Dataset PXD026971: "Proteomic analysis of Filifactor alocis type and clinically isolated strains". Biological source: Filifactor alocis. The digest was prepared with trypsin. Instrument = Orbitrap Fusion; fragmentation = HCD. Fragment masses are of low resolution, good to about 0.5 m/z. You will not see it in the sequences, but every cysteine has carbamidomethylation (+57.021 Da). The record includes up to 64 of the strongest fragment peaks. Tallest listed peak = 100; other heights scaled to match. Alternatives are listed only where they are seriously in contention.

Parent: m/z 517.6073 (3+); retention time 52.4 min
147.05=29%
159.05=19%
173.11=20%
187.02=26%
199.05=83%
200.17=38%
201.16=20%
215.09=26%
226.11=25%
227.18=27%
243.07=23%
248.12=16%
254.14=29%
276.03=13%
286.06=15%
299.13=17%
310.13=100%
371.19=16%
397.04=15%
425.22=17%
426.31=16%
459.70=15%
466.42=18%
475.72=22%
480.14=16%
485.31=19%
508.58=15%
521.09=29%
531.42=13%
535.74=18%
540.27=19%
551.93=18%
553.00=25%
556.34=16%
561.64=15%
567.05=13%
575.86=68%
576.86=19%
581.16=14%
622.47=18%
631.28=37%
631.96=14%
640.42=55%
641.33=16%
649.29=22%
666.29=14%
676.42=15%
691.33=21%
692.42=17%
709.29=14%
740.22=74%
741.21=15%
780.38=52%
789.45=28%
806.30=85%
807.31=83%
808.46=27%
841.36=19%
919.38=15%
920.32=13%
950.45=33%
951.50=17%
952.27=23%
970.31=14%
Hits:
1. GTIEAEGINIKDYK: near certain
Modifications: none
Intensity explained: 31%
Bonds covered: 10 of 13
Source protein: Copper amine oxidase domain protein (HMPREF0389_01225, D6GSY8)
Protein's organism: Filifactor alocis
Precursor neutral mass: 1549.800 Da
Peak identities: 147.05 is y1, 159.05 is b2, 254.14 is b3-H2O, 310.13 is y2, 425.22 is y3, 475.72 is y8++, 540.27 is y9++, 575.86 is y10++, 631.28 is y11-H2O++, 640.42 is y11++, 649.29 is y5-NH3, 666.29 is y5, 780.38 is y6, 950.45 is y8, 951.50 is y8 13C